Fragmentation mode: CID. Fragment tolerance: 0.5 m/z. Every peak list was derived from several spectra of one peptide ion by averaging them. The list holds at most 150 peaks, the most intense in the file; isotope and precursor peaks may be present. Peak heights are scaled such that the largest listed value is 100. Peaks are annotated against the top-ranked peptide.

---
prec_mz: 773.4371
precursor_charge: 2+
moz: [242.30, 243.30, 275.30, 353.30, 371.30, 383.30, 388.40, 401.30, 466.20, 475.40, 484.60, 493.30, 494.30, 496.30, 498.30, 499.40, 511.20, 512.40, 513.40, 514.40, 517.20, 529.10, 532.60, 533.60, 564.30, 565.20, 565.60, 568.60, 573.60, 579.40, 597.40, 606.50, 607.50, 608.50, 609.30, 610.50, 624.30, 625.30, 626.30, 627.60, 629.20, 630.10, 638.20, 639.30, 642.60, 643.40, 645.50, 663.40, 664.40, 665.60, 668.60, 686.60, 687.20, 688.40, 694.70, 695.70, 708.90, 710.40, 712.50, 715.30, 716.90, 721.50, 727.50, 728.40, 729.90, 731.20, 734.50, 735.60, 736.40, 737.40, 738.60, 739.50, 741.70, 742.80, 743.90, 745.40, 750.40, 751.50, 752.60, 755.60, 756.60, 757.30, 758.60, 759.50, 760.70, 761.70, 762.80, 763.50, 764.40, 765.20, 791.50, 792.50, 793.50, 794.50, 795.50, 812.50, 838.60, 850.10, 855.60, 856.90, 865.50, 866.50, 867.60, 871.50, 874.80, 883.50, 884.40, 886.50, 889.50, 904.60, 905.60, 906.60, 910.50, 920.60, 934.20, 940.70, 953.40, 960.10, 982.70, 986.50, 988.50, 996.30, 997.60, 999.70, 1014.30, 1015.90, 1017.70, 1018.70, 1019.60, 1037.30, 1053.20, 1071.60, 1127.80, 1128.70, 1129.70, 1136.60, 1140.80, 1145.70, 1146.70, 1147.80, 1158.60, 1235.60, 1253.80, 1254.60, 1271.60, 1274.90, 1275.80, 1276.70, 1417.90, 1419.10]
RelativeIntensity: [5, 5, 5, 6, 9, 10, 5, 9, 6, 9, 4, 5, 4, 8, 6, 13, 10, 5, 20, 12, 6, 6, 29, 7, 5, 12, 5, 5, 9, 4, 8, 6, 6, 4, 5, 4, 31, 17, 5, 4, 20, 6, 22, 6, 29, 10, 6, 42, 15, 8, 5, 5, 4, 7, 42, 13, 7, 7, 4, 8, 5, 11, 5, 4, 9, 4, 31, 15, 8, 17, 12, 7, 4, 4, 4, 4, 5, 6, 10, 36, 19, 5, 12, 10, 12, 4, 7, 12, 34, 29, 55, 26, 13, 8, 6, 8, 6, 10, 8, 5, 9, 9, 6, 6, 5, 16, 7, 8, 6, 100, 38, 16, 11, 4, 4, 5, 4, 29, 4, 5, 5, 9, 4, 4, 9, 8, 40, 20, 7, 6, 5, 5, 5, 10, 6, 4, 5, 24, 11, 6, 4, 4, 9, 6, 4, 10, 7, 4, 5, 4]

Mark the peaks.
y2 at 275.30 | y3-17 at 371.30 | b4-18 at 383.30 | y3 at 388.40 | b4 at 401.30 | y4 at 475.40 | y11(2+) at 573.60 | b6-18 at 624.30 | y12(2+) at 638.20 | y6-18 at 645.50 | y6 at 663.40 | y6 iso1 at 664.40 | y13(2+) at 694.70 | a7 at 727.50 | y14(2+) at 729.90 | y7 at 734.50 | y7 iso1 at 735.60 | b7-18 at 737.40 | b7 at 755.60 | b7 iso1 at 756.60 | precursor-18(2+) at 764.40 | y8 at 791.50 | y8 iso1 at 792.50 | b8 at 812.50 | a9 at 855.60 | b9-18 at 865.50 | b9-17 at 866.50 | b9-17 iso1 at 867.60 | b9 at 883.50 | b9 iso1 at 884.40 | y9 at 904.60 | y9 iso1 at 905.60 | b10-17 at 997.60 | y10-18 at 999.70 | y10 at 1017.70 | y10 iso1 at 1018.70 | b11 at 1071.60 | y11-18 at 1127.80 | y11-17 at 1128.70 | y11-17 iso1 at 1129.70 | y11 at 1145.70 | y11 iso1 at 1146.70 | b12 at 1158.60 | b13-18 at 1253.80 | y12 at 1274.90 | y12 iso1 at 1275.80

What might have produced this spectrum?
SALEQLLGAMGSLKK (prob. 99%)

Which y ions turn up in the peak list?
y2, y3, y4, y6, y7, y8, y9, y10, y11, y12, y13 and y14.